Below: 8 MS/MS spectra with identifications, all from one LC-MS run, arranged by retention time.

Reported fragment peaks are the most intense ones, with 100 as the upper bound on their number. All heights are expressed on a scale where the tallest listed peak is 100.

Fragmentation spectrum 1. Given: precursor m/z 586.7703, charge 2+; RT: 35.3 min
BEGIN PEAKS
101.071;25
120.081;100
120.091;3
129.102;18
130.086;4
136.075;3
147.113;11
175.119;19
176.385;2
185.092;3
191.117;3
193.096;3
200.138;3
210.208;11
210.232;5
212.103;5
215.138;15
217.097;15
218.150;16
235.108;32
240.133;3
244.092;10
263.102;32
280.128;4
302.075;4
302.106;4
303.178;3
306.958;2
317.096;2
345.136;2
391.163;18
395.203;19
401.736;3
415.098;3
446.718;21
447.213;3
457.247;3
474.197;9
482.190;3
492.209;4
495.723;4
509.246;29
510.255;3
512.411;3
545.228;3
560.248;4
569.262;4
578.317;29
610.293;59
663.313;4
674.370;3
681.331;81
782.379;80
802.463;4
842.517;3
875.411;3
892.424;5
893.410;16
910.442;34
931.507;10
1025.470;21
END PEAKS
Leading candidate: FDQTATNGYR - 99%
Modified residues: none
Formula: C50H73N15O18
Fragment matches: 120.081 -> F immonium | 681.331 -> y6 | 782.379 -> y7 | 610.293 -> y5 | 910.442 -> y8 | 263.102 -> b2 | 235.108 -> a2 | 509.246 -> y4 | 101.071 -> Q immonium | 1025.470 -> y9 | 446.718 -> y8-H2O 2+ | 395.203 -> y3 | 175.119 -> y1 | 391.163 -> b3 | 893.410 -> y8-NH3 | 244.092 -> int(DQ) | 474.197 -> b4-H2O | 892.424 -> y8-H2O | 492.209 -> b4 | 447.213 -> y8-NH3 2+ | 136.075 -> Y immonium

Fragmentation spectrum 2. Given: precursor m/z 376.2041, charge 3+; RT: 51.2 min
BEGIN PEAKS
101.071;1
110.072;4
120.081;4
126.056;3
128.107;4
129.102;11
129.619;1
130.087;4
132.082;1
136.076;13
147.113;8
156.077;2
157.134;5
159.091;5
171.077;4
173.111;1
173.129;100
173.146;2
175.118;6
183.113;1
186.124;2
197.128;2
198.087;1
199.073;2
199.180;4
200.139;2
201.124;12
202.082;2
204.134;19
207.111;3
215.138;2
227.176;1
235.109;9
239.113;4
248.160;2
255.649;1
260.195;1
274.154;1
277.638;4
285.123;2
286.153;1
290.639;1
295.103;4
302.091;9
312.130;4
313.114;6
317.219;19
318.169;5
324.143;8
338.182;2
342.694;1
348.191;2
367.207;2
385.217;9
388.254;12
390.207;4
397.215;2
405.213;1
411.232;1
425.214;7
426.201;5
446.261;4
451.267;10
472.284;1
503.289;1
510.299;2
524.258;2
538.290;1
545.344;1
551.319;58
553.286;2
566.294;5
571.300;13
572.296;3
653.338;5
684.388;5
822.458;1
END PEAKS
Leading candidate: QSNLLWHTK - 99%
Modified residues: none
Formula: C51H79N15O14
Fragment matches: 571.300 -> y4 | 129.102 -> y1-H2O | 385.217 -> y3 | 147.113 -> y1 | 425.214 -> b4-H2O | 313.114 -> b3-NH3 | 159.091 -> W immonium | 684.388 -> y5 | 426.201 -> b4-NH3 | 110.072 -> H immonium | 312.130 -> b3-H2O | 130.087 -> y1-NH3 | 277.638 -> y4-NH3 2+ | 248.160 -> y2 | 199.073 -> b2-NH3 | 367.207 -> y3-H2O | 553.286 -> y4-H2O | 342.694 -> y5 2+ | 286.153 -> y4 2+ | 538.290 -> b5-H2O | 198.087 -> b2-H2O | 101.071 -> a1

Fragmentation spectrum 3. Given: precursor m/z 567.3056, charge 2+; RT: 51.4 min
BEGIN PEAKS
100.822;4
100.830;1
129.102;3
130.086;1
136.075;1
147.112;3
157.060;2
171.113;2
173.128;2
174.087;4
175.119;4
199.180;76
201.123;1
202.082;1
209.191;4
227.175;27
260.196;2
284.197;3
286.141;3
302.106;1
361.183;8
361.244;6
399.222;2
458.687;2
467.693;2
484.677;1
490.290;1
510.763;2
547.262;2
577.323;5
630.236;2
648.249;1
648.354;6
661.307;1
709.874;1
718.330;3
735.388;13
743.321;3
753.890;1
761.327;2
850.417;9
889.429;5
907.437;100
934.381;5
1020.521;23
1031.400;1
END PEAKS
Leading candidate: ILGDSASETLK - 99%
Modified residues: none
Formula: C48H84N12O19
Fragment matches: 907.437 -> y9 | 199.180 -> a2 | 227.175 -> b2 | 1020.521 -> y10 | 735.388 -> y7 | 850.417 -> y8 | 361.244 -> y3 | 648.354 -> y6 | 577.323 -> y5 | 889.429 -> y9-H2O | 129.102 -> y1-H2O | 147.112 -> y1 | 286.141 -> int(LGD) | 284.197 -> b3 | 510.763 -> y10 2+ | 171.113 -> int(LG) | 260.196 -> y2 | 399.222 -> b4 | 130.086 -> y1-NH3 | 490.290 -> y4

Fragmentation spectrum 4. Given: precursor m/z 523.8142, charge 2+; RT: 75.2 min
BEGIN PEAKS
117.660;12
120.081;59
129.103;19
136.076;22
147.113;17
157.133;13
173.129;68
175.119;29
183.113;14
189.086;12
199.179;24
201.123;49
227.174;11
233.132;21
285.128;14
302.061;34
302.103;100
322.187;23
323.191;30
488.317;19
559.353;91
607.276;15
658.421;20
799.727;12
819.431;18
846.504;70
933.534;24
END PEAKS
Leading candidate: LSSTVASILR - 99%
Modified residues: none
Formula: C45H83N13O15
Fragment matches: 559.353 -> y5 | 846.504 -> y8 | 173.129 -> a2 | 201.123 -> b2 | 175.119 -> y1 | 199.179 -> int(IL-CO) | 933.534 -> y9 | 658.421 -> y6 | 488.317 -> y4 | 183.113 -> b2-H2O | 189.086 -> int(ST) | 227.174 -> int(IL)

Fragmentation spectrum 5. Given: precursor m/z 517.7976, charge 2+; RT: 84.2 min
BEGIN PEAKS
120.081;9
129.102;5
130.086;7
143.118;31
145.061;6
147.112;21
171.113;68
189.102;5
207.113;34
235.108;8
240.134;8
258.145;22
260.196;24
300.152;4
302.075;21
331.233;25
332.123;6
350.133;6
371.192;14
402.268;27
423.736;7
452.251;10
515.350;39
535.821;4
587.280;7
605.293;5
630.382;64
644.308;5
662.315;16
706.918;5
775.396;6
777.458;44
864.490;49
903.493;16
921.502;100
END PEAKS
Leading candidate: LGSFDIAAIK - 99%
Modified residues: none
Formula: C48H79N11O14
Fragment matches: 921.502 -> y9 | 171.113 -> b2 | 630.382 -> y6 | 864.490 -> y8 | 777.458 -> y7 | 515.350 -> y5 | 207.113 -> int(SF-CO) | 143.118 -> a2 | 402.268 -> y4 | 331.233 -> y3 | 260.196 -> y2 | 258.145 -> b3 | 147.112 -> y1 | 903.493 -> y9-H2O | 371.192 -> int(DIAA) | 452.251 -> y9-H2O 2+ | 120.081 -> F immonium | 240.134 -> b3-H2O | 235.108 -> int(SF) | 130.086 -> y1-NH3 | 423.736 -> y8-H2O 2+ | 145.061 -> int(GS) | 332.123 -> int(SFD-H2O) | 350.133 -> int(SFD) | 775.396 -> b8 | 129.102 -> y1-H2O

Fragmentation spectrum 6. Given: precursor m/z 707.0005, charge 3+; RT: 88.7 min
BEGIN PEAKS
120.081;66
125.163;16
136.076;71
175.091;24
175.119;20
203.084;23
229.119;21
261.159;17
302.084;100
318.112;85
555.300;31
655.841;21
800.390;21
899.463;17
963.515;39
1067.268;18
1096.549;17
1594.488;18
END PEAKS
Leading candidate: MADMNFVSNPLVNM[+15.9949]HLGGR - 90%
Modified residues: oxidation on M14
Formula: C89H143N27O27S3
Fragment matches: 318.112 -> b3 | 120.081 -> F immonium | 555.300 -> y10 2+ | 175.091 -> a2 | 203.084 -> b2 | 655.841 -> y12 2+ | 800.390 -> y7 | 175.119 -> y1 | 899.463 -> y8

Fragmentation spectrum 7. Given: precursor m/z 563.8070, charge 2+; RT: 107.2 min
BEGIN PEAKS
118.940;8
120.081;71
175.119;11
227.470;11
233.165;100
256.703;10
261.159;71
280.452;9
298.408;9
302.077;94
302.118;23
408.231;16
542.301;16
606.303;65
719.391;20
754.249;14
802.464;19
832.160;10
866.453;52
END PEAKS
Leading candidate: LFFIGNM[+15.9949]IR - 99%
Modified residues: oxidation on M7
Formula: C53H83N13O12S
Fragment matches: 233.165 -> a2 | 120.081 -> F immonium | 261.159 -> b2 | 606.303 -> y5 | 866.453 -> y7 | 719.391 -> y6 | 408.231 -> b3 | 542.301 -> y5-CH4SO | 175.119 -> y1

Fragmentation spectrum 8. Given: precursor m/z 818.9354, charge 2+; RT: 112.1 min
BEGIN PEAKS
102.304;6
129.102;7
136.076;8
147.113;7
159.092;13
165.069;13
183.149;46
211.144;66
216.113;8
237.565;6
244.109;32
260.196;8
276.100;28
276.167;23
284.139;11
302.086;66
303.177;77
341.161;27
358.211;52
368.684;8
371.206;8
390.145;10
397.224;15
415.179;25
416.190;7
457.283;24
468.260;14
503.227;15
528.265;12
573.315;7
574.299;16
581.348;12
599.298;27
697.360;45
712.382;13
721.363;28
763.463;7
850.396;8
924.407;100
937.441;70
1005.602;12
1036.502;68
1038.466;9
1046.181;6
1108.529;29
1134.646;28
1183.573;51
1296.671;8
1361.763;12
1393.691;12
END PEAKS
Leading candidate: M[+15.9949]QNLEELYQLVLK - 90%
Modified residues: oxidation on M1
Formula: C73H121N17O23S
Fragment matches: 1134.646 -> y9 | 276.100 -> b2 | 503.227 -> b4 | 1361.763 -> y11 | 1005.602 -> y8 | 390.145 -> b3 | 136.076 -> Y immonium | 260.196 -> y2 | 763.463 -> y6 | 129.102 -> y1-H2O | 147.113 -> y1

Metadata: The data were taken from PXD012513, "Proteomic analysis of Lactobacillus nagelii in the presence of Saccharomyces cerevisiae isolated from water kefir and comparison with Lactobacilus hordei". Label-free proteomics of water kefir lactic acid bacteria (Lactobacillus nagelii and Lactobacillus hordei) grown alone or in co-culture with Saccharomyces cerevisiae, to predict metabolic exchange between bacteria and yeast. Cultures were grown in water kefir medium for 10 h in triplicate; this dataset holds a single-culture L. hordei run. Experimental condition: organism: Liquorilactobacillus hordei; strain: TMW 1.1822; material: whole culture cells; treatment: none (single culture); time: 10 hour; medium: water kefir medium. The peptides come from proteins digested with trypsin. Fragmentation was carried out by HCD, with Q Exactive HF as the instrument.